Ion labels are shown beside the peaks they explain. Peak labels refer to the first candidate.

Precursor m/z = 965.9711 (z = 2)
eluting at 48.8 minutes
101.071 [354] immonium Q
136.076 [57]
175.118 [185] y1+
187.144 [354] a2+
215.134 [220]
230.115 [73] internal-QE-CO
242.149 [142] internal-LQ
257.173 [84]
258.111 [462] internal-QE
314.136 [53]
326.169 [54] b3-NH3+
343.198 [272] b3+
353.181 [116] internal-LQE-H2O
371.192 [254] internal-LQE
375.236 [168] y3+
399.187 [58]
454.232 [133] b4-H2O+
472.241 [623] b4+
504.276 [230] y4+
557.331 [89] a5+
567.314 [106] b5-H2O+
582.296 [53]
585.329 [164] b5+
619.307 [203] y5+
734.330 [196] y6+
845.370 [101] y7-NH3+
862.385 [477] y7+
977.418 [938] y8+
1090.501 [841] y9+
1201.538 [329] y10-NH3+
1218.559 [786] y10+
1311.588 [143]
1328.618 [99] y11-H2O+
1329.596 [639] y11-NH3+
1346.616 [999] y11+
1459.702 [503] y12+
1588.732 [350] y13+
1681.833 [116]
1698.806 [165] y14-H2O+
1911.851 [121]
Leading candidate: TLQEIQQLDQDDESLR (0.99)
Modified residues: none | Molecular formula: C79H131N23O33 | Calculated monoisotopic mass: 1929.9280 Da | Precursor mass error: -0.2 ppm | Stretches of unproven order: T1-Q3, S14-L15

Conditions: Organism of origin: Acipenser baerii. Digestion protease: trypsin. MS instrument: Orbitrap Exploris 480.